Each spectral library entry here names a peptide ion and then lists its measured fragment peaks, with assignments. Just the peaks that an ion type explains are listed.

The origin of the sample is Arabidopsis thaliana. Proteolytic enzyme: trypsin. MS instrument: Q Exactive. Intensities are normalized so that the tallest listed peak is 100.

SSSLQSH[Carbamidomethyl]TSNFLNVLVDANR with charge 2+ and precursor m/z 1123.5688
360.202[17] y3
574.298[8] y5
687.384[15] y6
756.363[11] a7
766.352[7] b7-H2O
784.366[13] b7
786.453[6] y7
819.927[8] y14-H2O++
828.928[22] y14++
863.435[7] y15-H2O++
872.447[16] y15++
885.411[14] b8
900.498[15] y8
936.474[8] y16++
1013.578[14] y9
1036.536[8] y18++
1086.489[9] b10
1114.560[92] precursor-H2O++
1160.646[17] y10
1233.560[14] b11
1274.693[21] y11
1346.641[13] b12
1361.726[72] y12
1460.691[17] b13
1462.773[100] y13
1559.754[24] b14
1656.854[47] y14
1672.835[16] b15
1725.876[13] y15-H2O
1743.887[58] y15
1771.906[16] b16
1886.941[22] b17
Chance of being right: 0.90